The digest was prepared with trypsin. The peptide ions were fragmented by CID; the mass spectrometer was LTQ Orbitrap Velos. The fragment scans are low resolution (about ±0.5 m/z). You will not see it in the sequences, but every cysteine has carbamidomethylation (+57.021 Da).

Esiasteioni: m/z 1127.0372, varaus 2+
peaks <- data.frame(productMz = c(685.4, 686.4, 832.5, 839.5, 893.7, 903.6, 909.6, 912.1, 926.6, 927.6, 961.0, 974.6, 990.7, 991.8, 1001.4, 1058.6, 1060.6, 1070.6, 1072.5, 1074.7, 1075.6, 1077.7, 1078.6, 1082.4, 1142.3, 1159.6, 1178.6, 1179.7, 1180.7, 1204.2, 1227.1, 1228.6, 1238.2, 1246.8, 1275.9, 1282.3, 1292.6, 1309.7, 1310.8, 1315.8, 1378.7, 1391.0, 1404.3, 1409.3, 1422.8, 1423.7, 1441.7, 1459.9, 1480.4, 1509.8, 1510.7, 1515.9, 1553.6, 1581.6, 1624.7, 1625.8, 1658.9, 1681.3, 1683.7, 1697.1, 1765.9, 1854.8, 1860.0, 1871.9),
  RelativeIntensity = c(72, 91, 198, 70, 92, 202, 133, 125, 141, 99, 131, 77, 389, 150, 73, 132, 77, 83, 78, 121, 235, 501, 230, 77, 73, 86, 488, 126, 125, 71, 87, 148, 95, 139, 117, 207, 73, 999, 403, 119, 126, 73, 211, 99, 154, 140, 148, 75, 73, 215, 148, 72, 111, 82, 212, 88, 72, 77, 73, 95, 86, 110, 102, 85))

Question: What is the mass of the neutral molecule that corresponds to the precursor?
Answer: Applying (m/z − 1.00728) × 2 yields 2252.060 Da.

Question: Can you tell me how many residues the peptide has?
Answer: Peptide length = 21 residues.

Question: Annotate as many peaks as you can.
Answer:
685.4 y6
832.5 y7
903.6 y8
990.7 y9
1077.7 y10
1178.6 y11
1309.7 y12
1422.8 y13
1509.8 y14
1624.7 y15
1075.6 b10
1683.7 b16
1871.9 b18
1292.6 y12-NH3
839.5 y16-H2O++
926.6 b9-H2O
1058.6 b10-NH3
1159.6 b11-NH3
1854.8 b18-NH3
991.8 y9 13C
1078.6 y10 13C
1179.7 y11 13C
1310.8 y12 13C
1423.7 y13 13C
1510.7 y14 13C
1625.8 y15 13C

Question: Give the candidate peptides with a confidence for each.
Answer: DLNSQADSLMTSSAFDTSQVK(+8.01)
Estimated confidence: very strong
Next best: none close

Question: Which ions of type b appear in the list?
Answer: b10, b16 and b18.